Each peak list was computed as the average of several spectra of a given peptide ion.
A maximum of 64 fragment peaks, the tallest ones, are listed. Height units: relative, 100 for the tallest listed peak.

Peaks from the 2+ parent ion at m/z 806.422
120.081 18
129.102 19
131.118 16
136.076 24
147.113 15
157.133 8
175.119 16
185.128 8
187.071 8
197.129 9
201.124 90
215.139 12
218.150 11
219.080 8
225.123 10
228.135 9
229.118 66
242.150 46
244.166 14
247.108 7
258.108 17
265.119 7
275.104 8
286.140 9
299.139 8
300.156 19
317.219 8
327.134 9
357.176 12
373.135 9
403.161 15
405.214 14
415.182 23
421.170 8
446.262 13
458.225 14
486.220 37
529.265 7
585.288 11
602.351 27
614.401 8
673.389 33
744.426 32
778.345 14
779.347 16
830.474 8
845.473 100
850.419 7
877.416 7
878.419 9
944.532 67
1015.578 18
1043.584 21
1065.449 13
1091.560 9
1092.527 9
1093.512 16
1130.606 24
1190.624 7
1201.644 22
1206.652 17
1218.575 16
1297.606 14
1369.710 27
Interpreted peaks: 175.119 y1, 614.401 y5, 830.474 y7, 242.150 b2, 405.214 b3, 225.123 b2-NH3, 136.076 imm. Y
ID: LQYYVN[+0.9840]TDQLVVR (likely, 75%); alternatively LQ[+0.9840]YYVNTDQLVVR (unlikely, 15%)
Same sequence; the site is what is uncertain.

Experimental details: Sample source (organism): Escherichia coli. Fragmentation method: HCD.